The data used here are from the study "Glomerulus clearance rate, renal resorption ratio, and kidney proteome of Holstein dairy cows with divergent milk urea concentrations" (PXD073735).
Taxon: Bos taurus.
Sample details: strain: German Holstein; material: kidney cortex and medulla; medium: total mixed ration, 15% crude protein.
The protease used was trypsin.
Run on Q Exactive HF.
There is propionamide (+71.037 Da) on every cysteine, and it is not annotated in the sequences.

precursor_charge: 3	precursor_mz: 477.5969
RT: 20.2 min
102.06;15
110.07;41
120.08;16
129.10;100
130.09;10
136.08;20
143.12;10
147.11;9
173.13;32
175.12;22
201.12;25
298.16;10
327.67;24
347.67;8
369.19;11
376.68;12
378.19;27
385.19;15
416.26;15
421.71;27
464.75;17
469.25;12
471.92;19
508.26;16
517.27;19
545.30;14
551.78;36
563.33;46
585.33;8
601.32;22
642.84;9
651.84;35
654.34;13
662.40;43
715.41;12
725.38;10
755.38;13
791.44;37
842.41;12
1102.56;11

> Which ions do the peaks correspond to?
ion	m/z
y1	175.12
y3	416.26
y4	563.33
y5	662.40
y6	791.44
y7++	464.75
y9	1102.56
y9++	551.78
y10++	601.32
y11++	651.84
b7++	385.19
b9++	508.26
y11-H2O++	642.84
b7-NH3++	376.68
precursor-NH3+++	471.92
TV-CO internal	173.13
TV internal	201.12
immonium E	102.06
immonium H	110.07
immonium F	120.08

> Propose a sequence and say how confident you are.
KTVSSHEVFLQR (secure, 99%)

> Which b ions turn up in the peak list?
b7 and b9.